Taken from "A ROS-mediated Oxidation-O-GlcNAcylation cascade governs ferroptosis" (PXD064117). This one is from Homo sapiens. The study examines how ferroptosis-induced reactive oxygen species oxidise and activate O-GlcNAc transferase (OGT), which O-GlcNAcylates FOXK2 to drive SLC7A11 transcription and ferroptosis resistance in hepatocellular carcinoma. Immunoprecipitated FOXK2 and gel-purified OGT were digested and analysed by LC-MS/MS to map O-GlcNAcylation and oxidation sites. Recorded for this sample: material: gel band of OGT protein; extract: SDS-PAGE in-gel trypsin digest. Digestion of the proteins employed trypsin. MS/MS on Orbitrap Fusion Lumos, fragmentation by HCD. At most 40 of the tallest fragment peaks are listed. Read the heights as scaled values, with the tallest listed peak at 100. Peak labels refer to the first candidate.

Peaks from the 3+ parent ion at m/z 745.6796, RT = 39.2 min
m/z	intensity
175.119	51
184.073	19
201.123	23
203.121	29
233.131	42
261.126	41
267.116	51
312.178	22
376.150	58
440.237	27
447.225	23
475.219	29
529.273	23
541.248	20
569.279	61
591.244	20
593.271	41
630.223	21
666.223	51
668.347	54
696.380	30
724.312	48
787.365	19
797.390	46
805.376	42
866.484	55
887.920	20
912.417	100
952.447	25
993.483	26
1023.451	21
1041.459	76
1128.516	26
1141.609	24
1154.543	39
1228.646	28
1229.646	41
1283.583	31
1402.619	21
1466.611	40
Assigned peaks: 175.119 y1, 312.178 y2, 440.237 y3, 569.279 y4, 668.347 y5, 797.390 y6, 912.417 y7, 1041.459 y8, 1154.543 y9, 1283.583 y10, 591.244 b5, 805.376 b7, 952.447 b8, 541.248 b9(2+), 1023.451 y8-H2O, 787.365 b7-H2O
Candidates:
- SDMKETIFELEDEVEQHR 99%
Calculated mass: 2234.0161 Da
Precursor mass error: +0.4 ppm
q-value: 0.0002
Protein match: Cytospin-A (SPECC1L, Q69YQ0)
Residues the ladder does not order: S1-E5, T6-I7